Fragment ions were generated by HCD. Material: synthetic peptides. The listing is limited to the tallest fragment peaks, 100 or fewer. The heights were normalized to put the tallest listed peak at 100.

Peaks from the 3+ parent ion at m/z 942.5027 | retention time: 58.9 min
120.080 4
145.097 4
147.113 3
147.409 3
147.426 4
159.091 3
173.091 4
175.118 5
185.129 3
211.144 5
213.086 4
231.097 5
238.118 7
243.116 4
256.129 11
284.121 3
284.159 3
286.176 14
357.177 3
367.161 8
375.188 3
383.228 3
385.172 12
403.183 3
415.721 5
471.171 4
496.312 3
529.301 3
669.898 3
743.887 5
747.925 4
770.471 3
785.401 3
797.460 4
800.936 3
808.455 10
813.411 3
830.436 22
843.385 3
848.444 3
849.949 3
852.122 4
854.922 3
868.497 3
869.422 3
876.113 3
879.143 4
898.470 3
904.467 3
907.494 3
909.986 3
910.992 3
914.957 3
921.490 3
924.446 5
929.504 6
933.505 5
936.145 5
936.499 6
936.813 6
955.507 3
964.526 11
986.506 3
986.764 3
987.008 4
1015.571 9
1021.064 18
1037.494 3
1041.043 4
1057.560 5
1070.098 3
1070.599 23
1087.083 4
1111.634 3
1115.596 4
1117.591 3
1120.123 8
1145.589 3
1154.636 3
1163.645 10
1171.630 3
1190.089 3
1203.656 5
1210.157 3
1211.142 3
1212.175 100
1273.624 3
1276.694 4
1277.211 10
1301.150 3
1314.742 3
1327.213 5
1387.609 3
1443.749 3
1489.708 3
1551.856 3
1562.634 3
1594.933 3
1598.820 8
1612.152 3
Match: ATTEPSVVINTLIRC(+57.02)LQVPEISTQR [0.90]
Chemical formula: C121H209N35O40S
Calculated monoisotopic mass: 2824.5117 Da
Neutral mass: 2824.486 Da
Residues whose order the peaks leave open: A1-T2, T11-I13, R14-L16, P19-Q24
Ion assignments:
145.10: a2
173.09: b2
175.12: y1
213.09: int. TE-H2O
231.10: int. TE
256.13: b3-H2O
284.16: int. PSV
286.18: int. SVV
375.19: a4
383.23: int. PSVV
385.17: b4-H2O
403.18: b4
415.72: y7++
496.31: int. PSVVI
743.89: y12++
785.40: b8
813.41: y7-NH3
830.44: y7
907.49: y15++
929.50: y8
936.50: parent-H2O+++
955.51: y16-H2O++
964.53: y16++
1021.06: y17++
1057.56: y9
1070.60: y18++
1120.12: y19++
1154.64: y20-H2O++
1163.65: y20++
1203.66: y21-NH3++
1212.18: y21++
1276.69: y22++
1327.21: y23++